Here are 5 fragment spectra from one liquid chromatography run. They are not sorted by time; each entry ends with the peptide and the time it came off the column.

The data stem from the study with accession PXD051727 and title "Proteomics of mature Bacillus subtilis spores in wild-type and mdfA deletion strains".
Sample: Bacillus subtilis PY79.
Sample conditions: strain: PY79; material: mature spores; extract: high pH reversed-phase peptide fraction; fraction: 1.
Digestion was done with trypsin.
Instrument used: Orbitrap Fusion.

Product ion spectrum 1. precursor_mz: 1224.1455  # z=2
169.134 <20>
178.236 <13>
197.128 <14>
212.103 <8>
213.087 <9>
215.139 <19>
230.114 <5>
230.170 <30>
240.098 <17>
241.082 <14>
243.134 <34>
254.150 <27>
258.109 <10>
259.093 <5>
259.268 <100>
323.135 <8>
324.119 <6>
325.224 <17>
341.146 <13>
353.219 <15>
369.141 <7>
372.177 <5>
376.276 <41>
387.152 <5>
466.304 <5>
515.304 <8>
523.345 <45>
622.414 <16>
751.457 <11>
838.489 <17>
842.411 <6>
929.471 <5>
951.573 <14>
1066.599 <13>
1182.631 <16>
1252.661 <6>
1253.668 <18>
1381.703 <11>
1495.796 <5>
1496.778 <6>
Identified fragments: 376.276 y1, 523.345 y2, 622.414 y3, 751.457 y4, 838.489 y5, 951.573 y6, 1252.661 y9, 243.134 b2, 372.177 b3, 215.139 a2, 254.150 int PVG, 353.219 int PVGV, 369.141 int EEQ-H2O, 387.152 int EEQ, 466.304 int PVGVL, 230.170 intact tag
Sequence: IEEQTPVGVLEADDLSEVFK(+229.16) 0.99
Elution time: 96.1 minutes

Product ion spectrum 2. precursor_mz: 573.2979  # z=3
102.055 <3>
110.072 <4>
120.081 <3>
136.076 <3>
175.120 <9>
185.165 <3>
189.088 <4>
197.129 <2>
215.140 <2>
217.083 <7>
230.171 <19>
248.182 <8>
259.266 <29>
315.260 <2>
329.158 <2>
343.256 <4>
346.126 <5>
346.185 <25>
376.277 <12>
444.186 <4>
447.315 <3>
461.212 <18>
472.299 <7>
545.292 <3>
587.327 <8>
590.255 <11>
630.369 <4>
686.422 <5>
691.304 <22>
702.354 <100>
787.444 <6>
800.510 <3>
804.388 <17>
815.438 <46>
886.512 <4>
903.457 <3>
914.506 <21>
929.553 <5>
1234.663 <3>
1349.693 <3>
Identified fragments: 175.120 y1, 346.185 y3, 461.212 y4, 590.255 y5, 691.304 y6, 804.388 y7, 903.457 y8, 343.256 b1, 472.299 b2, 587.327 b3, 702.354 b4, 815.438 b5, 914.506 b6, 329.158 y3-NH3, 444.186 y4-NH3, 315.260 a1, 787.444 a5, 886.512 a6, 197.129 int IT-H2O, 215.140 int IT, 346.126 int TEN(+0.98), 102.055 imm. E, 230.171 intact tag
Sequence: (+229.16)-IEDDIVITEN(+0.98)GNR 0.99
Elution time: 56.8 minutes

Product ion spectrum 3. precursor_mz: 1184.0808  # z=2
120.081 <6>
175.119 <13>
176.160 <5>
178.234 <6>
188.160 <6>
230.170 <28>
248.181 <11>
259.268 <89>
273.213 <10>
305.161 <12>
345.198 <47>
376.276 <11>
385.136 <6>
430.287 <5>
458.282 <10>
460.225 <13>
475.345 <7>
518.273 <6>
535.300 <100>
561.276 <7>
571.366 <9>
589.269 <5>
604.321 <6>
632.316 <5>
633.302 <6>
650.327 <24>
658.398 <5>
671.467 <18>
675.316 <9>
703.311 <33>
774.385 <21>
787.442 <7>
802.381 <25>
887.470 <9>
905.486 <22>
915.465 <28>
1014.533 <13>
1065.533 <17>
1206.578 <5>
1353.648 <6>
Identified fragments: 175.119 y1, 535.300 y5, 650.327 y6, 905.486 y9, 1206.578 y12, 1353.648 y13, 345.198 b1, 460.225 b2, 589.269 b3, 703.311 b4, 802.381 b5, 915.465 b6, 1014.533 b7, 305.161 y2-NH3, 518.273 y5-NH3, 633.302 y6-NH3, 561.276 a3, 675.316 a4, 774.385 a5, 887.470 a6, 120.081 imm. F, 230.170 intact tag
Sequence: (+229.16)-N(+0.98)DENVLVFGEDVGVN(+0.98)GGVFR 0.99
Elution time: 90.3 minutes

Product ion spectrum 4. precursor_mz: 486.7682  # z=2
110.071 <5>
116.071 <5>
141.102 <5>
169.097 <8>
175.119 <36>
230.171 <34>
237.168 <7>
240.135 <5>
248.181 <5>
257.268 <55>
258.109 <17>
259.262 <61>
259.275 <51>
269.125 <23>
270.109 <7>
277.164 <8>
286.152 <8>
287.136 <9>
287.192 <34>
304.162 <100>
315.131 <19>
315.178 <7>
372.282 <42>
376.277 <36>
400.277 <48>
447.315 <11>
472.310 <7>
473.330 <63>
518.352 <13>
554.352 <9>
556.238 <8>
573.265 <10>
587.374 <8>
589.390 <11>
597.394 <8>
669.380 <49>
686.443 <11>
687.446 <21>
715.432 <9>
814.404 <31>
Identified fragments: 175.119 y1, 304.162 y2, 573.265 y5, 287.136 y5++, 287.192 b1, 400.277 b2, 554.352 b4, 669.380 b5, 286.152 y2-H2O, 556.238 y5-NH3, 372.282 a2, 270.109 int PGN(+0.98), 230.171 intact tag
Sequence: (+229.16)-GIPGN(+0.98)ER 0.99
Elution time: 19.0 minutes

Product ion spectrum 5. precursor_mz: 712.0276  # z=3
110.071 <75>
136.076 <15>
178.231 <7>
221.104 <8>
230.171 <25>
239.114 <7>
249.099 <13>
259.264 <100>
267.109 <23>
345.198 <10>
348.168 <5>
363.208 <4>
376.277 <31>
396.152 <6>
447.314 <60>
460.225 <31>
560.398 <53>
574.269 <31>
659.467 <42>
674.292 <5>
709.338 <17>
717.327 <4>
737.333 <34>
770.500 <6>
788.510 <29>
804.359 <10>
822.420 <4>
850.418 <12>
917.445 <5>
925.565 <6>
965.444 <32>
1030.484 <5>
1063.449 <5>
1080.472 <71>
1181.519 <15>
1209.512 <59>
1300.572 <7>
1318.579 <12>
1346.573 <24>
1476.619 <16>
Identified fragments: 376.277 y1, 447.314 y2, 560.398 y3, 659.467 y4, 788.510 y5, 925.565 y6, 345.198 b1, 460.225 b2, 574.269 b3, 737.333 b4, 850.418 b5, 965.444 b6, 1080.472 b7, 1209.512 b8, 1346.573 b9, 770.500 y5-H2O, 1063.449 b7-NH3, 709.338 a4, 822.420 a5, 1181.519 a8, 1318.579 a9, 239.114 int EH-CO, 249.099 int EH-H2O, 267.109 int EH, 396.152 int EHE, 110.071 imm. H, 136.076 imm. Y, 230.171 intact tag
Sequence: (+229.16)-DN(+0.98)NYLDDEHEVIAK(+229.16) 0.98
Elution time: 51.2 minutes